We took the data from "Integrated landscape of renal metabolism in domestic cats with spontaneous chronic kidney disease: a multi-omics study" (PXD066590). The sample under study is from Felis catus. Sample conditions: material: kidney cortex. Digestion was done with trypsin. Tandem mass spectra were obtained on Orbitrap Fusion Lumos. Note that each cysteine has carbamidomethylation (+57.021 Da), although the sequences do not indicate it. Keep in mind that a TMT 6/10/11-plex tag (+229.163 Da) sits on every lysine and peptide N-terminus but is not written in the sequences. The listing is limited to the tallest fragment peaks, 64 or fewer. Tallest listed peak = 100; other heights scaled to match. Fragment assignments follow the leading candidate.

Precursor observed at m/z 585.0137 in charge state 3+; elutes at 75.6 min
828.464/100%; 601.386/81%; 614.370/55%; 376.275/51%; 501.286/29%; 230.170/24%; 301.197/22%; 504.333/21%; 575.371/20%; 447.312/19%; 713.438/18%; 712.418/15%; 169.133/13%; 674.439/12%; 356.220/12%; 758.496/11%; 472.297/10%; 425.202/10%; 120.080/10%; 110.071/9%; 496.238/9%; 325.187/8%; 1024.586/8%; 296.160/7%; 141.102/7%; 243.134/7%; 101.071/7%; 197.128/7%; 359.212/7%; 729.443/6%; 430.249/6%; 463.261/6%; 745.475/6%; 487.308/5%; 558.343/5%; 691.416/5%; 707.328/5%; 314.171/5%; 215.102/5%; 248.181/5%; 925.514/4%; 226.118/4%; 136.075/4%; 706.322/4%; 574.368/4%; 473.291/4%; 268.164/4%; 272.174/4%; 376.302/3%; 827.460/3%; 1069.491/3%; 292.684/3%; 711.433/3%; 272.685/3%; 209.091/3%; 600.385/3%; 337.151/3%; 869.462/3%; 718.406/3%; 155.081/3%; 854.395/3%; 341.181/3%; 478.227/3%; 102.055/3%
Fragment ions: 828.464 [b6], 601.386 [y3], 614.370 [b4], 376.275 [y1], 501.286 [b3], 230.170 [intact tag], 301.197 [y3(2+)], 504.333 [y2], 713.438 [b5], 712.418 [y4-NH3], 169.133 [internal-PV-CO], 325.187 [internal-PVQ], 1024.586 [b8], 101.071 [immonium Q], 197.128 [internal-PV], 359.212 [b1], 729.443 [y4], 430.249 [b2], 487.308 [y2-NH3], 215.102 [internal-VD], 925.514 [b7], 226.118 [internal-QP], 473.291 [a3], 292.684 [y3-NH3(2+)], 711.433 [y4-H2O], 102.055 [immonium E]
Proposed sequence: EAAIVDPVQPQK
ID confidence: 0.99
Explained intensity: 68%
Backbone bonds with an ion: 11 of 11
Source protein: Hydroxyacylglutathione hydrolase, mitochondrial (IGFALS, A0ABI7WDT4)
Measured neutral mass: 1752.019 Da